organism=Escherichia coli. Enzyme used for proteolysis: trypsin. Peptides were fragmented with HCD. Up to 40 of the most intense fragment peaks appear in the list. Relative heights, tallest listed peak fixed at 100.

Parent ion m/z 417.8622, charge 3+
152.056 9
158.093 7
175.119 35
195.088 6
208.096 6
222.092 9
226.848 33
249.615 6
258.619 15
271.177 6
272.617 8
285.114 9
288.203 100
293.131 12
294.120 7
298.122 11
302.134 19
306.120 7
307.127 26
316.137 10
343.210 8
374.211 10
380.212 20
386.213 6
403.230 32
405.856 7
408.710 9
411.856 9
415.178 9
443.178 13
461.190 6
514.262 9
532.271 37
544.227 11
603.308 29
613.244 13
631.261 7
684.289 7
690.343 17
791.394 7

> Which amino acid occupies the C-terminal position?
Arginine, i.e. R.

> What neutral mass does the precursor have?
Subtract 1.00728 from the m/z and multiply the result by 3: 1250.565 Da.

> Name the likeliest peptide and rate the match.
EGHHTSAEDLR
Match probability: 99%

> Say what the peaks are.
* 288.203 = y2
* 532.271 = y4
* 175.119 = y1
* 403.230 = y3
* 603.308 = y5
* 690.343 = y6
* 443.178 = b4-H2O
* 544.227 = b5-H2O
* 316.137 = b6-H2O^2
* 514.262 = y4-H2O
* 411.856 = p-H2O^3
* 222.092 = b4-H2O^2
* 272.617 = b5-H2O^2
* 306.120 = b3-H2O
* 158.093 = y1-NH3
* 791.394 = y7
* 631.261 = b6-H2O
* 195.088 = internal-GH
* 271.177 = y2-NH3
* 461.190 = b4